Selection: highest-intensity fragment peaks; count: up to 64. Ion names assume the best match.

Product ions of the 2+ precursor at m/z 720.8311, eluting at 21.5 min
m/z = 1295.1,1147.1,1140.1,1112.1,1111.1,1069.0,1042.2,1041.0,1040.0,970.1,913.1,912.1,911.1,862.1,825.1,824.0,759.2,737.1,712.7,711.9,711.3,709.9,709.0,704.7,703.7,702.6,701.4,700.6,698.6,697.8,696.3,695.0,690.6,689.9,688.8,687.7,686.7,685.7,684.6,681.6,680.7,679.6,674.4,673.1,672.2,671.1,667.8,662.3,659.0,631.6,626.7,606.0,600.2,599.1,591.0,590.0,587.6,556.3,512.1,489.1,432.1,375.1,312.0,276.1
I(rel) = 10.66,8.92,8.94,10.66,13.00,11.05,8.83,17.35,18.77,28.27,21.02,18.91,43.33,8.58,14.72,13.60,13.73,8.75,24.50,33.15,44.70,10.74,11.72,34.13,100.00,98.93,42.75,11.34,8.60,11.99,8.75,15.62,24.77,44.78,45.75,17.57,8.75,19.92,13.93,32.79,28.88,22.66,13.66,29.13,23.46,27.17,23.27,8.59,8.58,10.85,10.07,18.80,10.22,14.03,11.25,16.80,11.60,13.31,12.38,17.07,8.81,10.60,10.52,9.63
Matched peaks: 276.1: y2 +EK, 375.1: y3 +V, 432.1: y4 +G, 489.1: y5 +G, 590.0: y6 +T, 737.1: y7 +M(+15.99), 824.0: y8 +S, 911.1: y9 +S, 1111.1: y11 +AE, 556.3: y11++, 312.0: b3-H2O, 512.1: b5-H2O, 599.1: b6-H2O, 711.9: p-H2O++, 912.1: y9 13C, 1112.1: y11 13C
Rank 1: ETVAESSM(+15.99)TGGVEK (99%)
Elemental formula: C57H97N15O26S
Calculated mass: 1439.6450 Da
Matched intensity: 19%
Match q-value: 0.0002

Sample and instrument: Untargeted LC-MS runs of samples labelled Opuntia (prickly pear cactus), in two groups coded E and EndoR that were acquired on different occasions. Proteins were proteolysed with trypsin. For these spectra the fragmentation method was CID. Fragments were measured at unit resolution, so match them within 0.5 m/z.